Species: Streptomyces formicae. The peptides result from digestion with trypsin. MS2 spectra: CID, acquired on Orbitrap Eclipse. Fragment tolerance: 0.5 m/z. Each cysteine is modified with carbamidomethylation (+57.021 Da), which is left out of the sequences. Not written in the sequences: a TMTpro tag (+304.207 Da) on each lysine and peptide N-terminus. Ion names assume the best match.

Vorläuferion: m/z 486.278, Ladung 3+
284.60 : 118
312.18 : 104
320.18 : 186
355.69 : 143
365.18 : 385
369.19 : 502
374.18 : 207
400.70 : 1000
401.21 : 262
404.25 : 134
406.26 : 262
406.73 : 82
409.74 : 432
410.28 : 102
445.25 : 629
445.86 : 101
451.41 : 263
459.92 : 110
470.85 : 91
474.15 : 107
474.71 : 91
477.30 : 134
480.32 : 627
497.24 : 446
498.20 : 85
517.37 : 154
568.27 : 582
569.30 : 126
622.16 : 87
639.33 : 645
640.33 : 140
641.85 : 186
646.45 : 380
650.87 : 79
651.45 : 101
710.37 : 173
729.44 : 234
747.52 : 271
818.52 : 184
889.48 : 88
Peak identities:
284.60 y5 2+
312.18 y2
320.18 y6 2+
355.69 y7 2+
369.19 y3
400.70 b5-H2O 2+
404.25 b1
406.26 y8 2+
409.74 b5 2+
445.25 b6 2+
470.85 y9 2+
480.32 precursor-H2O 3+
497.24 y4
498.20 y4 13C
517.37 b2
568.27 y5
569.30 y5 13C
639.33 y6
640.33 y6 13C
641.85 b10 2+
646.45 b3
710.37 y7
729.44 b4-H2O
747.52 b4
818.52 b5
889.48 b6
Likeliest peptide: VLETAAAQGHR
Confidence: 0.99
Elemental formula: C56[13C]7H106N18[15N]2O19
Theoretical neutral mass: 1455.8119 Da
Explained intensity: 79%
Bond coverage: 10 of 10
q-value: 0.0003
Protein match: Microbial-type PARG catalytic domain-containing protein (KY5_7469, A0A291QLT3)
Protein positions: 200-210
Species: Streptomyces formicae